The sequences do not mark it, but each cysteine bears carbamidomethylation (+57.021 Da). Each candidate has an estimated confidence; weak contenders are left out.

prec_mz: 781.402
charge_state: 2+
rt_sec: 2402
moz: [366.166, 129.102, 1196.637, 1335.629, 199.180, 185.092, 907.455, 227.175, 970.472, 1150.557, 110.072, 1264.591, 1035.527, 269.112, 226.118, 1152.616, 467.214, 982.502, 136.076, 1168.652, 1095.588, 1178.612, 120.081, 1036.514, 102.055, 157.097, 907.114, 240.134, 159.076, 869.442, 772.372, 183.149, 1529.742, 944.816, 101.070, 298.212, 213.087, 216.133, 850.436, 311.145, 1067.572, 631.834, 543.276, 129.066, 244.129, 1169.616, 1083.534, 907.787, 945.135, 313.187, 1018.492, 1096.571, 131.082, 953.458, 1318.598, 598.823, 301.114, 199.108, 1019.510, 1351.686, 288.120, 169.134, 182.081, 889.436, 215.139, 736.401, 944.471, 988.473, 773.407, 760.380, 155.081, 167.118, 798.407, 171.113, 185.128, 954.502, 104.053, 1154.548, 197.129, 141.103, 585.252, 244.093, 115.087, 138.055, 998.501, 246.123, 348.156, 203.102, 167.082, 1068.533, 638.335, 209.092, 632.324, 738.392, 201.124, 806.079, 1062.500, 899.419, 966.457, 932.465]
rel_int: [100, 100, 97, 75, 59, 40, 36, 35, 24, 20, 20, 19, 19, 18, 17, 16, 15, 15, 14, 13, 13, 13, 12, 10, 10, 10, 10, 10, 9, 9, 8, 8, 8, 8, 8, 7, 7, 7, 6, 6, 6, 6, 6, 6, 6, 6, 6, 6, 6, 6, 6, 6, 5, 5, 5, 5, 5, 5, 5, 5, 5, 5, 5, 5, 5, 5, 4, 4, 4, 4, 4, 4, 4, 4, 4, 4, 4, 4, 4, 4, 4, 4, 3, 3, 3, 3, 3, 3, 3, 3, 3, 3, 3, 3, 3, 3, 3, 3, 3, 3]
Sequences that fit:
* IIANDQGNRITPSY 99%
Chemical formula: C67H108N20O23
Calculated mass: 1560.7896 Da
Intensity explained: 56%
Protein's organism: Mus musculus
Observed mass: 1560.789 Da
Assigned peaks: immonium Q = 101.070, immonium Y = 136.076, internal-PS-CO = 157.097, internal-PS-H2O = 167.082, internal-TP-CO = 171.113, y_1 = 182.081, internal-PS = 185.092, internal-IA = 185.128, internal-IT-H2O = 197.129, internal-TP = 199.108, a_2 = 199.180, internal-IT = 215.139, b_2 = 227.175, internal-DQ = 244.093, y_2 = 269.112, b_3 = 298.212, internal-AND = 301.114, y_3-H2O = 348.156, y_3 = 366.166, y_4 = 467.214, b_11 2+ = 598.823, y_6 = 736.401, y_7 = 850.436, y_8 = 907.455, b_9 = 982.502, y_9-NH3 = 1018.492, y_9 = 1035.527, b_10 = 1095.588, y_10 = 1150.557, b_11 = 1196.637, y_11 = 1264.591, y_12-NH3 = 1318.598, y_12 = 1335.629

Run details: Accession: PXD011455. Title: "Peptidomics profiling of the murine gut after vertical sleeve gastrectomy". Origin (species): Mus musculus. Experimental condition: extract: 80% acetonitrile supernatant, HLB solid phase extraction, reduced and alkylated peptides. Sample preparation did not include digestion with a protease. Data were collected on Q Exactive.